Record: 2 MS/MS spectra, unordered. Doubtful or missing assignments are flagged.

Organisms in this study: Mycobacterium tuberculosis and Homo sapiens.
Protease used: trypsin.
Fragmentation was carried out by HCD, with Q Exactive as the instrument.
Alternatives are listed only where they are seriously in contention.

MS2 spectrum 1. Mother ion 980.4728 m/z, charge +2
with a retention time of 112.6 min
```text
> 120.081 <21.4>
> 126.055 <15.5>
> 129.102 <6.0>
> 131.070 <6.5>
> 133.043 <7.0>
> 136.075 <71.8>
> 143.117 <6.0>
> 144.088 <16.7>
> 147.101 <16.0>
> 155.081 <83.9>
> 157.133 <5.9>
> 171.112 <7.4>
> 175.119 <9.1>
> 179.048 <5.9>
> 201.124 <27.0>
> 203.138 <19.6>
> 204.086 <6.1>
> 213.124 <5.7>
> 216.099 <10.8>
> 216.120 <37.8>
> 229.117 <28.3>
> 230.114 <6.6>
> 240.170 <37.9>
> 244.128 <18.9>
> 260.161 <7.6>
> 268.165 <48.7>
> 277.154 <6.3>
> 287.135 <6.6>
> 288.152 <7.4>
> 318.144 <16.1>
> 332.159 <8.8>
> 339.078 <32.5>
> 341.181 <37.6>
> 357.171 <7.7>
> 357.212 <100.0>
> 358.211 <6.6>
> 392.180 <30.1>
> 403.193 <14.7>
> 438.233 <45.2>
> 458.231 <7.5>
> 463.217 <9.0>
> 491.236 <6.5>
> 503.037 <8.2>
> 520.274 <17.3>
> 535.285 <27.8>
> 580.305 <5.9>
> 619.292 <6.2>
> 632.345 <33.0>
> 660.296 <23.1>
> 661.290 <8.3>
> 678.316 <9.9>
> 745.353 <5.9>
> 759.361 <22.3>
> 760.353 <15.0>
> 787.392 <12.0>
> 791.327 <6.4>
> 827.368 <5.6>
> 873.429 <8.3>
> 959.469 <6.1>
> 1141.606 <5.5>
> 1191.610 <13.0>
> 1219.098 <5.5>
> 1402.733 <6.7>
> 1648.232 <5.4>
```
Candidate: DLYANTVLSGGTTM(ox)YPGIA, strong, 90%
Mods: oxidation on M14 | Bonds covered: 8 of 18 | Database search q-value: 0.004
What each peak is: imm(Y) (136.075) | a2 (201.124) | y2 (203.138) | int GGT (216.099) | b2 (229.117) | y3 (260.161) | int PGI (268.165) | int ANT (287.135) | int YPG (318.144) | y4 (357.212) | b3 (392.180) | b4 (463.217) | y5 (520.274) | b6-H2O (660.296) | b6 (678.316) | b7-H2O (759.361) | b7-NH3 (760.353) | b8-NH3 (873.429)

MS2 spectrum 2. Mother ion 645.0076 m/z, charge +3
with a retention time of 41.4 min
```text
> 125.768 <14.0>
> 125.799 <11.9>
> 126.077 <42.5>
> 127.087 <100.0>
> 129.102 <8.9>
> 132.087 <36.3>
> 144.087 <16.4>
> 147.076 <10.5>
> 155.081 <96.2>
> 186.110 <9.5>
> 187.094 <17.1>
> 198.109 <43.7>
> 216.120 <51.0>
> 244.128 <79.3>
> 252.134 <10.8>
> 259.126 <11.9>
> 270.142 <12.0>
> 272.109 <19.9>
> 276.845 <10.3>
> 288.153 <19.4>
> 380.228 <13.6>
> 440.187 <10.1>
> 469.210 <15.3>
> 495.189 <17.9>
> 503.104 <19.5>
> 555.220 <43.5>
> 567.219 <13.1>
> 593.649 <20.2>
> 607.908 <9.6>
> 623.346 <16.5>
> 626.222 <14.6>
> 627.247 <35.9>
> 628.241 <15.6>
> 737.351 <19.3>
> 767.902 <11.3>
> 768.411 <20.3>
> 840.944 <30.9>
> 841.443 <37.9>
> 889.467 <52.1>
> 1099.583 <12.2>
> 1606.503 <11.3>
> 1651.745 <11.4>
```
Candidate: none found